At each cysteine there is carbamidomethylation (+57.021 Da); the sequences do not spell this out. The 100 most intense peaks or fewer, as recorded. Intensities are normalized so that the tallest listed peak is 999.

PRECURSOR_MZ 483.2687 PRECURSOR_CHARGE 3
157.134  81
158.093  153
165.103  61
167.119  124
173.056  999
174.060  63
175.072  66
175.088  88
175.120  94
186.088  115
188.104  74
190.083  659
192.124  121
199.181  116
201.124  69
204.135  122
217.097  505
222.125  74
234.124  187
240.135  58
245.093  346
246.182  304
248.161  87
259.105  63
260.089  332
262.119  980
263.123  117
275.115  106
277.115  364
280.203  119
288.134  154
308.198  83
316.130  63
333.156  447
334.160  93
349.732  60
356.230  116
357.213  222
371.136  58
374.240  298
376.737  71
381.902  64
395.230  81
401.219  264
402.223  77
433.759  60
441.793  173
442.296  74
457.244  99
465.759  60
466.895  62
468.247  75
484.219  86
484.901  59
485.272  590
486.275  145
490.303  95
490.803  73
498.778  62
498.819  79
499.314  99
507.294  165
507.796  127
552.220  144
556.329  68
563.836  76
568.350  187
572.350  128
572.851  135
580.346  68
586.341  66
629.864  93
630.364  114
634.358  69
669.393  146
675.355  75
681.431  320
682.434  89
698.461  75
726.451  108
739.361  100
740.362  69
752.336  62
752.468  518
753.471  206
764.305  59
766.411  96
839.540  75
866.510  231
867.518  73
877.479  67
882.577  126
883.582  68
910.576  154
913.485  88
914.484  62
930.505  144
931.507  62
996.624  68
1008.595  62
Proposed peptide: FNALEQVKKLSGN (90%)
Formula: C64H106N18O20; Theoretical neutral mass: 1446.7831 Da; Share of listed intensity explained: 41%; Source protein: Cytochrome b559 subunit alpha (psbE, P48268); Residues the ladder does not order: F1-N2, L4-K8, K9-L10, G12-N13
Fragment ions:
173.056,y2-NH3
262.119,b2
190.083,y2
485.272,int. EQVK
333.156,b3
277.115,y3
245.093,b2-NH3
260.089,y3-NH3
234.124,a2
486.275,int. EQVK 13C
930.505,b8
263.123,b2 13C
356.230,int. QVK
630.364,b11^2 13C
457.244,b8-NH3^2
629.864,b11^2
334.160,b3 13C
913.485,b8-NH3
586.341,b10^2
174.060,y2-NH3 13C
259.105,y3-H2O
316.130,b3-NH3
914.484,b8-NH3 13C
931.507,b8 13C
465.759,b8^2

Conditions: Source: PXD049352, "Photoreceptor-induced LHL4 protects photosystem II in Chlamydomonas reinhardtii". Material from Chlamydomonas reinhardtii was analysed. Cleavage enzyme: trypsin. Tandem mass spectra were obtained on Orbitrap Exploris 480.